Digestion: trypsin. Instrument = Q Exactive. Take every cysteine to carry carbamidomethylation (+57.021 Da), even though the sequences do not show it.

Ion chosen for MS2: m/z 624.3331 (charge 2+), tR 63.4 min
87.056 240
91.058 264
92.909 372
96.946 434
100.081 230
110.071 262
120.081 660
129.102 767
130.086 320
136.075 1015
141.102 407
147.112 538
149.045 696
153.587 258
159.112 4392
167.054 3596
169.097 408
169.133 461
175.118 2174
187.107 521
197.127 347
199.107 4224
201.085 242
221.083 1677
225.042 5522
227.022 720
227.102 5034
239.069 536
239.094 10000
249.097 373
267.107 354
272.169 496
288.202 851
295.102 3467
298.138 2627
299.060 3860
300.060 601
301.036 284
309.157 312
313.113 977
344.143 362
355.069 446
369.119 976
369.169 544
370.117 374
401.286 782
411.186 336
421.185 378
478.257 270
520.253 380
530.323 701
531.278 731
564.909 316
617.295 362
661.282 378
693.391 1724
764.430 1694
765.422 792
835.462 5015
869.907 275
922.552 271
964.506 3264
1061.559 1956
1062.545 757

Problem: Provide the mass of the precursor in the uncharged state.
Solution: The neutral mass is 1246.652 Da, from (m/z − 1.00728) × 2.

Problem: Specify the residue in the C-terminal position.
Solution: R, arginine.

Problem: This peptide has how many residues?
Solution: The peptide has 11 residues.

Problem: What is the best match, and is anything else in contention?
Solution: SVPEAAYEILR
Estimated confidence: almost certain, 99%
Alternative assignments: -

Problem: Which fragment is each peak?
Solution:
y1: 175.118
y2: 288.202
y3: 401.286
y4: 530.323
y5: 693.391
y6: 764.430
y7: 835.462
y8: 964.506
y9: 1061.559
y9 2+: 531.278
b2: 187.107
b2-H2O: 169.097
a2: 159.112
internal-PEA: 298.138
internal-PEAAYE: 661.282
imm(Y): 136.075